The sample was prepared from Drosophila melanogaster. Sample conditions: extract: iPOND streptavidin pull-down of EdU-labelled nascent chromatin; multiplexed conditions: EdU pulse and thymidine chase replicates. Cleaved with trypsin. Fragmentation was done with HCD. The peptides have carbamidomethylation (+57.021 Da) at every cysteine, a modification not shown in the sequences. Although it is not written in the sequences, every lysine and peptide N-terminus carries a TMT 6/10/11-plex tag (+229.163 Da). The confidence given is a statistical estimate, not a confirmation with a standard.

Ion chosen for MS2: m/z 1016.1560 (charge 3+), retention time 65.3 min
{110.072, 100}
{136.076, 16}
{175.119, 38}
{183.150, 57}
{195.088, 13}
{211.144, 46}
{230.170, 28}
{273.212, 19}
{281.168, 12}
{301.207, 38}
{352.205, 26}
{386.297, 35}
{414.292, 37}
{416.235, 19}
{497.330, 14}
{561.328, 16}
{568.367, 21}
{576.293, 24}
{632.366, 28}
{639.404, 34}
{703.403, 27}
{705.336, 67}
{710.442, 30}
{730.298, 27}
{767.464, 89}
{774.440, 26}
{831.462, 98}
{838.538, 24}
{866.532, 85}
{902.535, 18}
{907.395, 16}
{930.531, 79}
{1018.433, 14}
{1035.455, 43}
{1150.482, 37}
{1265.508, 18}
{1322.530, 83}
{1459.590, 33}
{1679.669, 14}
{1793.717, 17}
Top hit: AIM[Oxidation]AAAGVPIINGYHGDDQSDECLQR 0.99
PTMs: oxidation on M3 | Molecular formula: C125[13C]4H205N36[15N]O44S2 | Monoisotopic mass: 3045.4487 Da | Bonds covered: 19 of 25 | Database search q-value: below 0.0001 | Organism: Drosophila melanogaster | Neutral mass: 3045.446 Da | Order not fixed by the main ion series: P9-I11, G13-Y14, S20-D21, C23-Q25
Assigned peaks: 175.119 y1 | 576.293 y4 | 705.336 y5 | 907.395 y7 | 1035.455 y8 | 1150.482 y9 | 1265.508 y10 | 1322.530 y11 | 1459.590 y12 | 730.298 y12^2 | 1679.669 y14 | 1793.717 y15 | 301.207 b1 | 414.292 b2 | 561.328 b3 | 632.366 b4 | 703.403 b5 | 774.440 b6 | 831.462 b7 | 930.531 b8 | 1018.433 y8-NH3 | 497.330 b3-CH4SO | 568.367 b4-CH4SO | 639.404 b5-CH4SO | 710.442 b6-CH4SO | 767.464 b7-CH4SO | 866.532 b8-CH4SO | 273.212 a1 | 386.297 a2 | 902.535 a8 | 183.150 int(PI-CO) | 195.088 int(HG) | 211.144 int(PI) | 110.072 imm H | 136.076 imm Y | 230.170 intact tag